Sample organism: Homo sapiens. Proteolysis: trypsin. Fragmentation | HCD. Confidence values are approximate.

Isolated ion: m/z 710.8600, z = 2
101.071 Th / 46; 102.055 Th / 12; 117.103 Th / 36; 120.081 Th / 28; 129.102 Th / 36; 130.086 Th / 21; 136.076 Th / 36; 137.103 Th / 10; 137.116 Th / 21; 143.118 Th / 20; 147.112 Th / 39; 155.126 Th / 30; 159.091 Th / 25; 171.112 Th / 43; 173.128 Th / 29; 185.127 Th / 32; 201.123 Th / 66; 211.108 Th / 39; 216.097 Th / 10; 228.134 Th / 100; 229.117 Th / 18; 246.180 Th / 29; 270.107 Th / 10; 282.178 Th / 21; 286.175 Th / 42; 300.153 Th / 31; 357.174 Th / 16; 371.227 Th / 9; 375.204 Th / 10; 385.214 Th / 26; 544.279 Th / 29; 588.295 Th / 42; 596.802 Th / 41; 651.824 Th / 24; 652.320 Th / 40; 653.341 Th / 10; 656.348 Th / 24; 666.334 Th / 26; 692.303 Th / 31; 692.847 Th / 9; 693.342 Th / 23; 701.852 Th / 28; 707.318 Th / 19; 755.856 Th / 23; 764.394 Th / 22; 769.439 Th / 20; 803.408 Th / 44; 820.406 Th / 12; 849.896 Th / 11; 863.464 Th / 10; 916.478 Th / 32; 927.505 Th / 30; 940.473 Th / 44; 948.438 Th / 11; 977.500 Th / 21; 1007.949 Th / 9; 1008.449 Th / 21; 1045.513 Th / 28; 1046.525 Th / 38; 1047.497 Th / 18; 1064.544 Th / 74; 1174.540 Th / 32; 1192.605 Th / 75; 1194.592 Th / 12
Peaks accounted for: y1 +K at 147.112 | y2 +V at 246.180 | y5 +YQE at 666.334 | y6 +H at 803.408 | y7 +L at 916.478 | y9 +FE at 1192.605 | y9^2 at 596.802 | b2 +VQ at 228.134 | b3 +F at 375.204 | b8 at 1045.513 | b9 +E at 1174.540 | y1-H2O at 129.102 | y1-NH3 at 130.086 | y9-NH3^2 at 588.295 | y10-H2O^2 at 651.824 | y10-NH3^2 at 652.320 | b2-NH3 at 211.108 | precursor-NH3^2 at 701.852 | internal QEV at 357.174 | Imm-Q at 101.071 | Imm-E at 102.055 | Imm-F at 120.081 | Imm-Y at 136.076 | b8 M+1 at 1046.525
Likeliest peptide: VQFELHYQEVK at M+1, 0.90
Mods: none
Chemical formula: C66H98N16O19
Explained intensity: 47%
Source protein: Inter-alpha-trypsin inhibitor heavy chain H2 (ITIH2, P19823)
Position in protein: 177-187
Organism: Homo sapiens
Neutral mass: 1419.705 Da (M+1 peak)